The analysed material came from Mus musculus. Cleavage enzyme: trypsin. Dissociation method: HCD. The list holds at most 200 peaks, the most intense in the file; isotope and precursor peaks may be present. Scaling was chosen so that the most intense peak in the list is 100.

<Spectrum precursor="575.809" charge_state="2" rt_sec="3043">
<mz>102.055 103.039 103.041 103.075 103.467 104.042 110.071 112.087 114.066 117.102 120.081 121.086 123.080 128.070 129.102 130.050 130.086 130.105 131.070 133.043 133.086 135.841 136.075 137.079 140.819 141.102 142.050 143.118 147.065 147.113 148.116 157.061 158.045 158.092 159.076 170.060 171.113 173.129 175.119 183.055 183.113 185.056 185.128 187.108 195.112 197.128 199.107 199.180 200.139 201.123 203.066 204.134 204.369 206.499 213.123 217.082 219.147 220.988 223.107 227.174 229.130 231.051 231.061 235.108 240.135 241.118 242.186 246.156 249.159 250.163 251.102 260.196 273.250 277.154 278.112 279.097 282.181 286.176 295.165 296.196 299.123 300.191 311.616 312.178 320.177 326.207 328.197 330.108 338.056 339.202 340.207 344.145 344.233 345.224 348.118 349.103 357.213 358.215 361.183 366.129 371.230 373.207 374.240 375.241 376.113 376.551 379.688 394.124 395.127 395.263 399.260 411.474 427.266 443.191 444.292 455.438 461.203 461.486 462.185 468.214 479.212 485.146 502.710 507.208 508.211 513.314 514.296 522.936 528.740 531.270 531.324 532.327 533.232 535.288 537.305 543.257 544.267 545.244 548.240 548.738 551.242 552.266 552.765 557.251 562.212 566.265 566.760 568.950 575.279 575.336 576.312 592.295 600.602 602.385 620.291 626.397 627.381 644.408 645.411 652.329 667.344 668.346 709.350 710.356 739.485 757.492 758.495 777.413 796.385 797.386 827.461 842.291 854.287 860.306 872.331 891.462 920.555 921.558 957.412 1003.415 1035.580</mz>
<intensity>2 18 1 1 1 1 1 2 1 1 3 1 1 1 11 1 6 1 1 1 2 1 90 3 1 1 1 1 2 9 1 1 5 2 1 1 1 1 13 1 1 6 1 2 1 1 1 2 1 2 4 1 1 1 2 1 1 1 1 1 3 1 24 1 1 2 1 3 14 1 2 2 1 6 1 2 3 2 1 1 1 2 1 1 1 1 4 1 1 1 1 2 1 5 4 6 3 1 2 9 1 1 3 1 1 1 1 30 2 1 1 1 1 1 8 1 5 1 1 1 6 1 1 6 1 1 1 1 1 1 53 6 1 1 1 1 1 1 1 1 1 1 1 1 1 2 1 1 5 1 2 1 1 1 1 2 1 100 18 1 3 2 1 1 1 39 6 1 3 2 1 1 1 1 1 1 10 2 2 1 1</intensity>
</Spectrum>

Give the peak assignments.
175.12 y1, 246.16 y2, 345.22 y3, 444.29 y4, 531.32 y5, 644.41 y6, 757.49 y7, 920.56 y8, 1035.58 y9, 231.06 b2, 394.12 b3, 507.21 b4, 620.29 b5, 158.09 y1-NH3, 229.13 y2-NH3, 328.20 y3-NH3, 427.27 y4-NH3, 513.31 y5-H2O, 514.30 y5-NH3, 626.40 y6-H2O, 627.38 y6-NH3, 739.49 y7-H2O, 376.11 b3-H2O, 203.07 a2, 366.13 a3, 479.21 a4, 592.30 a5, 143.12 int(VA-CO), 171.11 int(VA), 173.13 int(IS-CO), 183.11 int(IS-H2O), 187.11 int(SV), 199.18 int(II-CO), 201.12 int(IS), 227.17 int(II), 249.16 int(YI-CO), 251.10 int(DY-CO), 277.15 int(YI), 279.10 int(DY), 282.18 int(ISV-H2O), 286.18 int(SVV), 300.19 int(ISV), 357.21 int(SVVA), 399.26 int(ISVV), 112.09 imm R-NH3, 136.08 imm Y, 137.08 imm Y M+1, 250.16 int(YI-CO) M+1, 358.22 int(SVVA) M+1, 395.13 b3 M+1, 508.21 b4 M+1, 532.33 y5 M+1, 645.41 y6 M+1, 758.50 y7 M+1, 921.56 y8 M+1

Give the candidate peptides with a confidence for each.
N[Deamidated]DYIISVVAR (prob. 98%)